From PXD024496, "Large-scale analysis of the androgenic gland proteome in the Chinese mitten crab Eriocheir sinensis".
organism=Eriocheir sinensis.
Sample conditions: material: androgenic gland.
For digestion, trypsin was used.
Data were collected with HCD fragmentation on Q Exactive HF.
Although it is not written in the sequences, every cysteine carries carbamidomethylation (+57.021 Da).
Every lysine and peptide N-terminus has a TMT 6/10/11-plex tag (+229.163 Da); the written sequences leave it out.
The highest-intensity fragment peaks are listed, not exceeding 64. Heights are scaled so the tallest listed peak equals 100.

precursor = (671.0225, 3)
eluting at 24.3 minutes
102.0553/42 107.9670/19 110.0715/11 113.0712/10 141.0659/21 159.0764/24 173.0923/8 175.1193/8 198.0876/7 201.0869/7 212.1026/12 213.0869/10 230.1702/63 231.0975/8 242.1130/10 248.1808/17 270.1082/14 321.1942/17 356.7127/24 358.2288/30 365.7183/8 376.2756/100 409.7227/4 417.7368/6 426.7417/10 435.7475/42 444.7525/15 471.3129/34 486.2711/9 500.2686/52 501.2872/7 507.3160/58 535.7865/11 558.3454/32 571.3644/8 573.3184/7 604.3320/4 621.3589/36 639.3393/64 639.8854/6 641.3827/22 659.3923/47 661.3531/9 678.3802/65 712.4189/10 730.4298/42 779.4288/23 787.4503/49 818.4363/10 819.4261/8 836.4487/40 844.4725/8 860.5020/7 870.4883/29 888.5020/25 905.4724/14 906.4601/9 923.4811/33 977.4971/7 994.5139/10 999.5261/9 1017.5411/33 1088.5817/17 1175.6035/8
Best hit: QISTAGTEASGTGNMK (confidence 0.99)
Elemental formula: C77[13C]8H145N21[15N]2O30S
Calculated monoisotopic mass: 2010.0457 Da
Precursor error: -0.0 ppm
Share of listed intensity explained: 72%
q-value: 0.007
Termini: one end was not made by the enzyme
Stretches of unproven order: none
Labelled peaks: [(376.2756, "y(1)"), (507.3160, "y(2)"), (621.3589, "y(3)"), (678.3802, "y(4)"), (779.4288, "y(5)"), (836.4487, "y(6)"), (923.4811, "y(7)"), (994.5139, "y(8)"), (358.2288, "b(1)"), (471.3129, "b(2)"), (558.3454, "b(3)"), (659.3923, "b(4)"), (730.4298, "b(5)"), (787.4503, "b(6)"), (888.5020, "b(7)"), (1017.5411, "b(8)"), (1088.5817, "b(9)"), (1175.6035, "b(10)"), (604.3320, "y(3)-NH3"), (661.3531, "y(4)-NH3"), (818.4363, "y(6)-H2O"), (819.4261, "y(6)-NH3"), (409.7227, "y(6)-H2O++"), (905.4724, "y(7)-H2O"), (906.4601, "y(7)-NH3"), (977.4971, "y(8)-NH3"), (641.3827, "b(4)-H2O"), (712.4189, "b(5)-H2O"), (870.4883, "b(7)-H2O"), (999.5261, "b(8)-H2O"), (860.5020, "a(7)"), (141.0659, "internal-GT-H2O"), (159.0764, "internal-GT"), (173.0923, "internal-TA"), (201.0869, "internal-EA"), (213.0869, "internal-TE-H2O"), (231.0975, "internal-TE"), (102.0553, "E immonium"), (230.1702, "cleaved tag")]